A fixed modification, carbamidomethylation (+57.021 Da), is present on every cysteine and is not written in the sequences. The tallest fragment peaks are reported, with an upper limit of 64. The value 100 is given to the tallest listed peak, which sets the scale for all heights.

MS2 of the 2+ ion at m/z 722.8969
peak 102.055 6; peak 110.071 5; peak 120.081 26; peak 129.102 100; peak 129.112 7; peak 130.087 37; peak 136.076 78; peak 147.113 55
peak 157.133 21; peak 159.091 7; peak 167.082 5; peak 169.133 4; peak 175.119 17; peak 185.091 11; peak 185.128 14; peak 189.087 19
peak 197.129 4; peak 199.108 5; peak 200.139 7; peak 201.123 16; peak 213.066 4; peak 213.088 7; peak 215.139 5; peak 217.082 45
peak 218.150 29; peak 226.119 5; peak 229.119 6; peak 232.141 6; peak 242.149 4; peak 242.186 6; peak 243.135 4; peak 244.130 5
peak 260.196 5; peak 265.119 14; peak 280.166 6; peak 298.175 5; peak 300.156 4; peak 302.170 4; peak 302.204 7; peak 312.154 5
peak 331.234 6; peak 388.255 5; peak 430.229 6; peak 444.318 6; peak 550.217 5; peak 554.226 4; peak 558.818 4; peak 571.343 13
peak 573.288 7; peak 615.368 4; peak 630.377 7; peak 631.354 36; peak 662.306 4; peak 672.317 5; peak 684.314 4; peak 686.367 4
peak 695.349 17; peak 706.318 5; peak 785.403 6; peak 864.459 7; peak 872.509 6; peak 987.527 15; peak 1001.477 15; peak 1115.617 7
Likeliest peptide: SEIKDLEADLLAK, probability 99%
Chemical formula: C63H109N15O23
Calculated monoisotopic mass: 1443.7821 Da
Matched intensity: 48%
Cleavages seen: 9 of 12
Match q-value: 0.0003
Precursor neutral mass: 1443.779 Da
Order taken from the database: S1-E2, I3-K4, A8-D9
Assignments:
immonium E	102.06
y1-H2O	129.10
y1-NH3	130.09
y1	147.11
a2	189.09
y2-H2O	200.14
y2-NH3	201.12
b2	217.08
y2	218.15
ADL internal	300.16
a3	302.17
b3-H2O	312.15
y3	331.23
y4	444.32
b5	573.29
y6	630.38
b6	686.37
y8	872.51
y9	987.53
b9	1001.48

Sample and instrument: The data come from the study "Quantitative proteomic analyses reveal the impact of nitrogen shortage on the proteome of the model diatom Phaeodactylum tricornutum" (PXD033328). Organism: Phaeodactylum tricornutum. Sample conditions: strain: Pt1 CCMP2561; material: cells; time: 7 days. Peptides were generated by digestion with trypsin. Instrument: Q Exactive HF; fragmentation: HCD.